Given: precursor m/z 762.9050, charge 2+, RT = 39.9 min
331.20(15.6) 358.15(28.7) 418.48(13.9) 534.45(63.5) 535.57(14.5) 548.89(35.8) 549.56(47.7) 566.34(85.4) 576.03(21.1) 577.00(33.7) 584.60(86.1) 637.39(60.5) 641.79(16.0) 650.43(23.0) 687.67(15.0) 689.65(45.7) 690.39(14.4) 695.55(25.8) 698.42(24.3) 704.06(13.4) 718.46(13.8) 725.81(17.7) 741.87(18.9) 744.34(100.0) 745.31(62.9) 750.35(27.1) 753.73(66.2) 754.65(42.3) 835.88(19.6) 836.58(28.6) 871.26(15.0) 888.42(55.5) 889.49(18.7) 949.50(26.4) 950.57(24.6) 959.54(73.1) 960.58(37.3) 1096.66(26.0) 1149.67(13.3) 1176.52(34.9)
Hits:
1. (ac)-SLDAHAQALSASLAK [99%]
Modified residues: acetylation on the N-terminus | Chemical formula: C65H109N19O23 | Theoretical neutral mass: 1523.7944 Da | Mass error: +0.7 ppm | Matched intensity: 56% | Backbone bonds with an ion: 10 of 14 | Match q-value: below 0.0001
Peak annotations:
| m/z | ion |
|---|---|
| 331.20 | y3 |
| 358.15 | b3 |
| 418.48 | y4 |
| 548.89 | y11++ |
| 566.34 | b5 |
| 584.60 | y12++ |
| 637.39 | b6 |
| 641.79 | y13++ |
| 689.65 | y7 |
| 698.42 | y14++ |
| 753.73 | parent-H2O++ |
| 836.58 | b8 |
| 888.42 | y9 |
| 889.49 | y9 M+1 |
| 949.50 | b9 |
| 959.54 | y10 |
| 960.58 | y10 M+1 |
| 1096.66 | y11 |
| 1149.67 | y12-H2O |
| 1176.52 | b12-H2O |

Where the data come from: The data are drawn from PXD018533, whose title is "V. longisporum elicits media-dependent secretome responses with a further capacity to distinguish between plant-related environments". Sample source (organism): Verticillium longisporum. The enzyme used for digestion was trypsin. Acquisition: CID on LTQ Orbitrap Velos. Expect fragment mass errors of up to 0.5 m/z.